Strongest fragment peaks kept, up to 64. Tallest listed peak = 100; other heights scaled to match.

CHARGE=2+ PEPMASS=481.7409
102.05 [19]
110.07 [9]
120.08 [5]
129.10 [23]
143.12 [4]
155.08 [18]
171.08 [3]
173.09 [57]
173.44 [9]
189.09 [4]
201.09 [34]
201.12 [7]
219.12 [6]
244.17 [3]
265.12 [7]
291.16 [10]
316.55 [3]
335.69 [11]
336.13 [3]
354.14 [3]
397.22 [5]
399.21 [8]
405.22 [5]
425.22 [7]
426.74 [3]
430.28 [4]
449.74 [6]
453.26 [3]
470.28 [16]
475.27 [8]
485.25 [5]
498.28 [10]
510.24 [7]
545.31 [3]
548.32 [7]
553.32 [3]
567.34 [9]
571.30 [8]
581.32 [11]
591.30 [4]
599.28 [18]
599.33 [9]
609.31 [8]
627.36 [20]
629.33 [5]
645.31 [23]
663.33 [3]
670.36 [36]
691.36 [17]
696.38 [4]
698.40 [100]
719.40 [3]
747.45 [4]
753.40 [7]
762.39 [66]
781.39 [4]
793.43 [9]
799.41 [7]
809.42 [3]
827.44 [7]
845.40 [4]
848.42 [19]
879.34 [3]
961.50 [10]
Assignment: AEAGRNVM(ox)V
Confidence in the match: 0.99
Calculated monoisotopic mass: 961.4651 Da
Precursor mass error: +2.2 ppm
Intensity explained: 32%
Bond coverage: 5 of 8
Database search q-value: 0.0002
Protein match: Probable E3 ubiquitin-protein ligase HERC1 (HERC1, Q15751)
Location: 4011-4019
Organism: Homo sapiens
Measured neutral mass: 961.467 Da
Peak identities: y7 = 762.39 | a2 = 173.09 | b2 = 201.09 | y6-CH4SO = 627.36 | y6 = 691.36 | internal AGRN = 399.21 | y2 = 265.12 | y2-CH4SO = 201.12 | y8-CH4SO = 827.44 | prec-CH4SO++ = 449.74 | b5 = 485.25 | b8 = 845.40 | b8-CH4SO = 781.39

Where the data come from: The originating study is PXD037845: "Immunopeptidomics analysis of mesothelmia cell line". The sample was taken from Homo sapiens. Peptides analyzed as is, no protease digest. Instrument: Orbitrap Fusion.